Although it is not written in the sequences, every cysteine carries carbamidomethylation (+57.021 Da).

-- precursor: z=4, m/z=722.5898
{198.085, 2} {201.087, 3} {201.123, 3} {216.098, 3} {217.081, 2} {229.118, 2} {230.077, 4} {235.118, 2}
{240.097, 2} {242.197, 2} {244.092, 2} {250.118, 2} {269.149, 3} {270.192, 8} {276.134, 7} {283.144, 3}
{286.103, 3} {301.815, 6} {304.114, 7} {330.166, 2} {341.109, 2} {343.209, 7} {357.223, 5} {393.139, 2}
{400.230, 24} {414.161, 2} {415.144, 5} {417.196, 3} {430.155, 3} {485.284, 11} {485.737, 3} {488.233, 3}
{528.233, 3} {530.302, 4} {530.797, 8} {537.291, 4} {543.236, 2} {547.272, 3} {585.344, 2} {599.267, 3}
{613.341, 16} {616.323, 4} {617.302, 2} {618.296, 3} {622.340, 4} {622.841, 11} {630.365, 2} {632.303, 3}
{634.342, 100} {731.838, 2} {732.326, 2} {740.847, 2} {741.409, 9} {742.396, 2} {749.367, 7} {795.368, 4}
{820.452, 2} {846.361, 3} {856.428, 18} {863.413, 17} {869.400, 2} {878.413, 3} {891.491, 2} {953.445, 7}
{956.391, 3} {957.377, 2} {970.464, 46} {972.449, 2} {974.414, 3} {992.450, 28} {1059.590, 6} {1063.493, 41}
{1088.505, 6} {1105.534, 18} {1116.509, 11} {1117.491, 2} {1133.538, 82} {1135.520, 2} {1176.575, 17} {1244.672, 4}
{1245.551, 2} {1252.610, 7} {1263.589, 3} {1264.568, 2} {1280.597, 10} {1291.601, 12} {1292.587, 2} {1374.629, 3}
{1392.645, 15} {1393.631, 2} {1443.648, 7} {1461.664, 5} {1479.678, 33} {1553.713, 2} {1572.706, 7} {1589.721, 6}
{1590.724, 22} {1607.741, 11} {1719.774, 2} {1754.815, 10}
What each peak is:
* 343.209 = y3 +PAR
* 400.230 = y4 +G
* 537.291 = y5 +H
* 269.149 = y5²⁺
* 634.342 = y6 +P
* 749.367 = y7 +D
* 863.413 = y8 +N
* 992.450 = y9 +E
* 1063.493 = y10 +A
* 1176.575 = y11 +L
* 1291.601 = y12 +D
* 1392.645 = y13 +T
* 1479.678 = y14 +S
* 1607.741 = y15 +Q
* 1754.815 = y16 +F
* 270.192 = b2 +RI
* 357.223 = b3 +S
* 485.284 = b4 +Q
* 613.341 = b5 +Q
* 741.409 = b6 +Q
* 856.428 = b7 +D
* 970.464 = b8 +N
* 485.737 = b8²⁺
* 1133.538 = b9 +Y
* 1280.597 = b10 +F
* 1374.629 = y13-H2O
* 1461.664 = y14-H2O
* 731.838 = y14-NH3²⁺
* 1589.721 = y15-H2O
* 1590.724 = y15-NH3
* 795.368 = y15-H2O²⁺
* 869.400 = y16-NH3²⁺
* 953.445 = b8-NH3
* 1116.509 = b9-NH3
* 1263.589 = b10-NH3
* 1264.568 = b22-NH3²⁺
* 242.197 = a2
* 585.344 = a5
* 1105.534 = a9
* 1252.610 = a10
* 201.087 = int AE
* 201.123 = int IS
* 216.098 = int SQ
* 217.081 = int TD
* 229.118 = int DL
* 230.077 = int DN
* 235.118 = int PH
* 244.092 = int QD
* 276.134 = int FQ
* 286.103 = int STD-H2O
* 304.114 = int STD
* 330.166 = int TDL
* 393.139 = int DNY
* 417.196 = int STDL
* 430.155 = int AEND
Call: RISQQQDNYFQSTDLAENDPHGPAR 99%
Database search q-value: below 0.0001
Measured neutral mass: 2886.330 Da

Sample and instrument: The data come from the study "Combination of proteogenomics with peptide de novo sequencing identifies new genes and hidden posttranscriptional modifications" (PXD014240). Species: Sordaria macrospora. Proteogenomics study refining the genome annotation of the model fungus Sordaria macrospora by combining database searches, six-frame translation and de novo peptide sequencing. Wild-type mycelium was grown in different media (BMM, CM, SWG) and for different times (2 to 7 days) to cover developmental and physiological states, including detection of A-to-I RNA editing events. Sample details: strain: R19027 (wild type); genotype: wild type; genome: PRJNA391581; material: mycelium; time: 7 days; medium: BMM liquid medium; method: trypsin digestion, pH 8. The peptides result from digestion with trypsin.